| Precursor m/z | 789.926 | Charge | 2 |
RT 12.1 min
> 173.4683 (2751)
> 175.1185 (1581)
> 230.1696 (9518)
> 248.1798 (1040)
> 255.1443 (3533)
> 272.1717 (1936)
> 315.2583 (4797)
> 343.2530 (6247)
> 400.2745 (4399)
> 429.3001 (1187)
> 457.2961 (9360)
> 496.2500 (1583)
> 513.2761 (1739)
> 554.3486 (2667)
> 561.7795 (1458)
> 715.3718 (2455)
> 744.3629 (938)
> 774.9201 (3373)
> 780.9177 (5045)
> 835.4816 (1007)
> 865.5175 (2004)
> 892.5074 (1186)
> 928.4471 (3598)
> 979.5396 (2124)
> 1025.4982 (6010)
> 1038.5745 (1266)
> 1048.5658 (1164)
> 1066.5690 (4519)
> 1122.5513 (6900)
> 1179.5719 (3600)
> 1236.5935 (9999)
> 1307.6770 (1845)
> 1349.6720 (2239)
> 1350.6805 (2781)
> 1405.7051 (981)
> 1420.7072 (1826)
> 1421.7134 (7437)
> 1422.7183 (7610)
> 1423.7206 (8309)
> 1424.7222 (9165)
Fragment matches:
175.1185 y1+ +R
272.1717 y2+ +P
513.2761 y5+ +PGS
744.3629 y8+ +GSS
928.4471 y10+ +PS
1025.4982 y11+ +P
1122.5513 y12+ +P
561.7795 y12++
1179.5719 y13+ +G
1236.5935 y14+ +G
343.2530 b1+ +(+229.16)-L
400.2745 b2+ +G
457.2961 b3+ +G
554.3486 b4+ +P
835.4816 b7+ +PPS
892.5074 b8+ +G
979.5396 b9+ +S
1066.5690 b10+ +S
1307.6770 b13+ +PGS
255.1443 y2-NH3+
496.2500 y5-NH3+
1048.5658 b10-H2O+
315.2583 a1+
429.3001 a3+
1038.5745 a10+
780.9177 parent-H2O++
230.1696 whole tag
Best match: (+229.16)-LGGPPPSGSSPGSPR - 99%
PTMs: a TMT 6/10/11-plex tag on the N-terminus | Elemental formula: C65[13C]4H112N19[15N]O22 | Calculated monoisotopic mass: 1577.8365 Da | Share of listed intensity explained: 66% | Bonds covered: 11 of 14 | Species: Chaetomium thermophilum | Neutral mass: 1577.837 Da | Residues whose order the peaks leave open: P6-S7, P11-S13

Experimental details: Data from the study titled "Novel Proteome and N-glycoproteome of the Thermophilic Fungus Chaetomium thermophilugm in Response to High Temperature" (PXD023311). In terms of species, the sample is from Thermochaetoides thermophila. Experimental condition: strain: CGMCC 3.17990; material: mycelium; medium: CCM medium; time: 3 days growth; temperature: 30, 50 and 55 °C mixed in one TMT set; fraction: 1. The protease here was trypsin. MS/MS on Q Exactive Plus, fragmentation by HCD.